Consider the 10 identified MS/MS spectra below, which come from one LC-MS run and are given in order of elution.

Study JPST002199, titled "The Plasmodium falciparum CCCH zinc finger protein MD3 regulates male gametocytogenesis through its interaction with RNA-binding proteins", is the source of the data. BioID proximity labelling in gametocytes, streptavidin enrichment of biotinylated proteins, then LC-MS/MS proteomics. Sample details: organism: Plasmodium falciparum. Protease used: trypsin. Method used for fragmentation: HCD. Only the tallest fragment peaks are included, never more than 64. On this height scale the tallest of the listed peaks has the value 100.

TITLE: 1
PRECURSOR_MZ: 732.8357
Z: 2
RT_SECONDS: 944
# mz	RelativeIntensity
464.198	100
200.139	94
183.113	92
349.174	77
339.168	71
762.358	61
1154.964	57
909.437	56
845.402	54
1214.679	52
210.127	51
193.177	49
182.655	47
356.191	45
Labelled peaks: y3 +SDK (349.174), y4 +D (464.198), y7 +GQI (762.358), b3 +QVQ (356.191), y8-CH4SO (845.402), b2-H2O (210.127), b3-NH3 (339.168), a2 (200.139)
Candidates, best first:
1. QVQAEM[Oxidation]GQIDSDK (90%)
Monoisotopic mass: 1463.6562 Da | Order not fixed by the main ion series: Q1-Q3, A4-M6, G7-I9, S11-K13

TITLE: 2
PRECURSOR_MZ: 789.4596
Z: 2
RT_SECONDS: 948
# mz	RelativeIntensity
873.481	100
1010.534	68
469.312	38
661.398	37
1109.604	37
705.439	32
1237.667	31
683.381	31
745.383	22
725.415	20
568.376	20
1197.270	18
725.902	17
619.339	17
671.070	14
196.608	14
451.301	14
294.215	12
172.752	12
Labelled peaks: y6 (661.398), y8 +PD (873.481), y9 +H (1010.534), y10 +V (1109.604), y11 +Q (1237.667), y11^2 (619.339), y12^2 +K (683.381), b4 (469.312), b5 +V (568.376), b6 +H (705.439), b4-H2O (451.301)
Candidates, best first:
1. VLKQVHPDTGISRK (90%)
Monoisotopic mass: 1576.9049 Da | Order not fixed by the main ion series: V1-L2, P7-D8, T9-K14

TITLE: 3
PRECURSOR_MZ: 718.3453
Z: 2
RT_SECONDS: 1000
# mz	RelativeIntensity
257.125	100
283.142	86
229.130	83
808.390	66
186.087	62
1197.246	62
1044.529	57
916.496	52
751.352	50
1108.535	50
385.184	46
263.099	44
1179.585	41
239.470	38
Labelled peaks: y8 (808.390), y12 (1108.535), b3 +AGG (186.087), b4 +A (257.125), b6 +AG (385.184), y12-CH4SO (1044.529), a4 (229.130)
Candidates, best first:
1. AGGAAGAATGGM[Oxidation]SEIAK (90%)
Monoisotopic mass: 1434.6773 Da | Order not fixed by the main ion series: A1-G3, A7-T9, G10-K17

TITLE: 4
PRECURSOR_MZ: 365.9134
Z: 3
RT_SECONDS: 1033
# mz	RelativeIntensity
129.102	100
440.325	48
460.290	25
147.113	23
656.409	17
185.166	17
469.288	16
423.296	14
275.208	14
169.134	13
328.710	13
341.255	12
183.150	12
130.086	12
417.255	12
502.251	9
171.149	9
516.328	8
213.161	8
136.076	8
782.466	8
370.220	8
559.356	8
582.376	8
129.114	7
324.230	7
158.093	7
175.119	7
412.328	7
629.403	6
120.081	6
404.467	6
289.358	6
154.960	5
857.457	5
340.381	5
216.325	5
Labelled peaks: y1 +K (147.113), y2 +K (275.208), y4 +NA (460.290), y5 +V (559.356), y6 +P (656.409), y6^2 (328.710), b3 +KVL (341.255), b4 +V (440.325), y1-H2O (129.102), y1-NH3 (130.086), b3-NH3 (324.230), b4-NH3 (423.296), a4 (412.328)
Candidates, best first:
1. KVLVPVNAKK (99%)
Monoisotopic mass: 1094.7176 Da | Order not fixed by the main ion series: K1-L3, N7-A8
Probable co-eluting peptide: RGVGVLVNKR [z=3] - y1 (175.119), b4 (370.220), y3 (417.255), b5 (469.288), y4 (516.328), b6 (582.376)

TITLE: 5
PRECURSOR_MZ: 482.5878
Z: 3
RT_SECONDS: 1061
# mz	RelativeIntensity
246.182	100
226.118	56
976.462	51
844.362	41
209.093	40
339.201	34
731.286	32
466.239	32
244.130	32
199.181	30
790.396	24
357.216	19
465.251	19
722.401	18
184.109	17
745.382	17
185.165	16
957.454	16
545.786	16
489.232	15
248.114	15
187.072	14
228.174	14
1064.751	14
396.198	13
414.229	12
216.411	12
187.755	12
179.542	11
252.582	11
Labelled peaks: y2 +VK (246.182), y7 (790.396), y9 +GE (976.462), b2 +DK (244.130), b3 +L (357.216), b2-H2O (226.118), b3-H2O (339.201), internal GE (187.072)
Candidates, best first:
1. DKLLGEGDKEDVK (90%)
Monoisotopic mass: 1444.7409 Da | Order not fixed by the main ion series: D1-K2, G5-E6, G7-D11, V12-K13

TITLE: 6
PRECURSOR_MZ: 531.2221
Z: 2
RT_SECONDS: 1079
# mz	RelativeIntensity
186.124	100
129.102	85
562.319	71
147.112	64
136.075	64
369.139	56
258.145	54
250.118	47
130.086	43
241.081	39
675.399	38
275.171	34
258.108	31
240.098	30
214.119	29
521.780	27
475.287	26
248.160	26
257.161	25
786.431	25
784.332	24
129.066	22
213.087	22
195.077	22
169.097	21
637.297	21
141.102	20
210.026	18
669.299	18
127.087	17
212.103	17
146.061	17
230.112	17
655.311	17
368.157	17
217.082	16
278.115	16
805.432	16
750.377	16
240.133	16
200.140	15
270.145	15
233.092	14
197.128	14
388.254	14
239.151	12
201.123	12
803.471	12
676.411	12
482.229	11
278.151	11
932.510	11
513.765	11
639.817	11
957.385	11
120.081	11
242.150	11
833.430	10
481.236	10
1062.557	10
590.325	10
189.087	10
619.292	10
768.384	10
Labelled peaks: y1 +K (147.112), y2 +M (278.151), y5 +NYN (669.299), y6 +D (784.332), b2 +NY (278.115), y1-H2O (129.102), y1-NH3 (130.086), a2 (250.118), immonium Y (136.075)
Candidates, best first:
1. NYDNYNMK (95%)
Monoisotopic mass: 1060.4284 Da | Order not fixed by the main ion series: N1-Y2, N4-N6

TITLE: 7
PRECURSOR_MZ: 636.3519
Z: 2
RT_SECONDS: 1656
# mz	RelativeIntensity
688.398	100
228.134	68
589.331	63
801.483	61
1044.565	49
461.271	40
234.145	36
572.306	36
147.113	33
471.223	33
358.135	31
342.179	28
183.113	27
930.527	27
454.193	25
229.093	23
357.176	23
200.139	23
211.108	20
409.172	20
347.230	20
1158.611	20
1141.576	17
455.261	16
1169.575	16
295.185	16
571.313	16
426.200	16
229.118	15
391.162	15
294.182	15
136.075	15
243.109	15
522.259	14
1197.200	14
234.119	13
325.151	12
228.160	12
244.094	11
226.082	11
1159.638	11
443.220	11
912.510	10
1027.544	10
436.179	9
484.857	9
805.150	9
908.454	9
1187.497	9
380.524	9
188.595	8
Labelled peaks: y1 +K (147.113), y2 +S (234.145), y3 +L (347.230), y4 +N (461.271), y5 +Q (589.331), y6 +V (688.398), y7 +L (801.483), y8 +E (930.527), y9 +N (1044.565), y10 +N (1158.611), b2 +IN (228.134), b3 +N (342.179), b4 +E (471.223), y5-H2O (571.313), y5-NH3 (572.306), y8-H2O (912.510), y9-NH3 (1027.544), y10-NH3 (1141.576), b2-NH3 (211.108), b3-NH3 (325.151), b4-NH3 (454.193), b8-NH3 (908.454), a2 (200.139), internal NE-H2O (226.082), internal NN (229.093), internal QN (243.109), internal NE (244.094), internal NEL (357.176), internal NNE (358.135), internal LVQN (455.261)
Candidates, best first:
1. INNELVQNLSK (99%)
Monoisotopic mass: 1270.6881 Da | Order not fixed by the main ion series: none

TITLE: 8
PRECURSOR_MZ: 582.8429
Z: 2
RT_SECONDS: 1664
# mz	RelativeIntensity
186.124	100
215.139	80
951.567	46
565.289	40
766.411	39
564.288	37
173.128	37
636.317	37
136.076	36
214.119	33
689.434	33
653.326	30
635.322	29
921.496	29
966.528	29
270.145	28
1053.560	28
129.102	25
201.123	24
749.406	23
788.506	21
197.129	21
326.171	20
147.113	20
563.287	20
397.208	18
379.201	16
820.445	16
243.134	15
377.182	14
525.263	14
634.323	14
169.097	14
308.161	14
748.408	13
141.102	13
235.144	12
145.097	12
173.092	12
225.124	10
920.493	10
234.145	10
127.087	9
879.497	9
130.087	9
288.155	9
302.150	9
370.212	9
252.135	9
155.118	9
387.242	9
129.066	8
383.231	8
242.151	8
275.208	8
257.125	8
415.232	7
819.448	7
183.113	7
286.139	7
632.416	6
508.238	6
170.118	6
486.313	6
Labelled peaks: y1 +K (147.113), y2 +K (275.208), y5 +PFI (632.416), y6 +G (689.434), y7 +V (788.506), y8 +Y (951.567), b2 +NV (214.119), b3 +Y (377.182), y1-H2O (129.102), y1-NH3 (130.087), a2 (186.124), internal GPF (302.150), internal GPFI (415.232), immonium Y (136.076)
Candidates, best first:
1. NVYVGPFIKK (99%)
Monoisotopic mass: 1163.6703 Da | Order not fixed by the main ion series: N1-V2, P6-I8
Probable co-eluting peptide: LSSLIQQYSK [z=2] - b2 (201.123), y2 (234.145), b3 (288.155), y3 (397.208), y5 (653.326), y6 (766.411), y7 (879.497), y8 (966.528), y9 (1053.560)

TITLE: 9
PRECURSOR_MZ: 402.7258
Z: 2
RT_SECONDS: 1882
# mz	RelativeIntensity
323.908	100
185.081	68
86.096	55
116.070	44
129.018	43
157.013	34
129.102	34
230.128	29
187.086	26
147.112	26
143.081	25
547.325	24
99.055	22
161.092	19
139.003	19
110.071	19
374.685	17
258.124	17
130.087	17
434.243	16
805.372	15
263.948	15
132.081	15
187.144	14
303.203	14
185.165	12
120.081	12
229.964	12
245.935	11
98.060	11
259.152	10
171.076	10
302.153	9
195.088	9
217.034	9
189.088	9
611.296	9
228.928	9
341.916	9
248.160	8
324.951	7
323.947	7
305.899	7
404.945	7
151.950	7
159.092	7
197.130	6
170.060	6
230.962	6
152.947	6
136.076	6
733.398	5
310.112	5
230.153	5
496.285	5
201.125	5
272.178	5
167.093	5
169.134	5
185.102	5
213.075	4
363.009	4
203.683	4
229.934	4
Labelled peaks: y1 +K (147.112), y3 +GV (303.203), y4 +M (434.243), y5 +I (547.325), y6 +W (733.398), b2 +AW (258.124), y1-H2O (129.102), y1-NH3 (130.087), a2 (230.128), internal IMG (302.153), immonium L/I (86.096), immonium W (159.092)
Candidates, best first:
1. AWIMGVK (99%)
Monoisotopic mass: 803.4364 Da | Order not fixed by the main ion series: G5-V6

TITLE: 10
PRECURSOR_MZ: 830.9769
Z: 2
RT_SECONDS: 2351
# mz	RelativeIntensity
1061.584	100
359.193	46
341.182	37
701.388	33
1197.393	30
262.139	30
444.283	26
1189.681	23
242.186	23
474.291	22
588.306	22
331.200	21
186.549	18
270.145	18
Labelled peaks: y2 +DK (262.139), y4 +LV (474.291), y9 (1061.584), y10 +K (1189.681), b4 (359.193), b3-H2O (270.145), b4-H2O (341.182), a4 (331.200), internal LK (242.186), internal PTFLE (588.306), internal PTFLEL (701.388)
Candidates, best first:
1. LSSALKPTFLELVDK (90%)
Monoisotopic mass: 1659.9447 Da | Order not fixed by the main ion series: L1-A4, P7-E11, L12-V13, D14-K15